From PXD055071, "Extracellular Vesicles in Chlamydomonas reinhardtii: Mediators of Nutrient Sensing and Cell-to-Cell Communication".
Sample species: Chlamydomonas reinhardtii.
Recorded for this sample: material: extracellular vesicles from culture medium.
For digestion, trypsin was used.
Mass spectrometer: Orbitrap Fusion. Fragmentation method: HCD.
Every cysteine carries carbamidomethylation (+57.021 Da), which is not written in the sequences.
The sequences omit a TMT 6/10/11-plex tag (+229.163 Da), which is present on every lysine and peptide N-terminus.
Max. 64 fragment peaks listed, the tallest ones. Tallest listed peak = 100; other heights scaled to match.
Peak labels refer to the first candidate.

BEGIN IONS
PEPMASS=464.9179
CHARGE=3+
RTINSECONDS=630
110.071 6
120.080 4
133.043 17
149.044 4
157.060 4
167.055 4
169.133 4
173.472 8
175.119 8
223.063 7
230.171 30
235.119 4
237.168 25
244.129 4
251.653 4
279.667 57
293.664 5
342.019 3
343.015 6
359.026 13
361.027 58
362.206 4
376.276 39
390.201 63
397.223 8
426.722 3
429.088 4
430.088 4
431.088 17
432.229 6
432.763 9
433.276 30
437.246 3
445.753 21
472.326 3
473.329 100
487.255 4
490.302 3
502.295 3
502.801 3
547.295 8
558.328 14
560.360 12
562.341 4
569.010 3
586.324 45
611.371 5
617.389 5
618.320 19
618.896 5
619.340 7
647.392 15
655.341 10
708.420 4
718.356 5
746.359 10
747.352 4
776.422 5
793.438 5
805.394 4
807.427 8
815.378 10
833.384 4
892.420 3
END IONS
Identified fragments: 376.276 y1, 473.329 y2, 237.168 y2^2+, 560.360 y3, 647.392 y4, 807.427 y5, 390.201 b1, 487.255 b2, 586.324 b3, 746.359 b4, 833.384 b5, 815.378 b5-18, 362.206 a1, 558.328 a3, 718.356 a4, 805.394 a5, 133.043 immonium C(cam), 230.171 intact tag
Call: CPVCSSPK, 99%
PTMs: only the fixed ones | Formula: C53[13C]8H103N13[15N]2O17S2 | Theoretical neutral mass: 1391.7307 Da | Share of listed intensity explained: 50% | Backbone bonds with an ion: 7 of 7 | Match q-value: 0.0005 | Source protein: Uncharacterized protein (CHLRE_06g284600v5, A8J276) | Position in protein: 79-86 | Order not fixed by the main ion series: none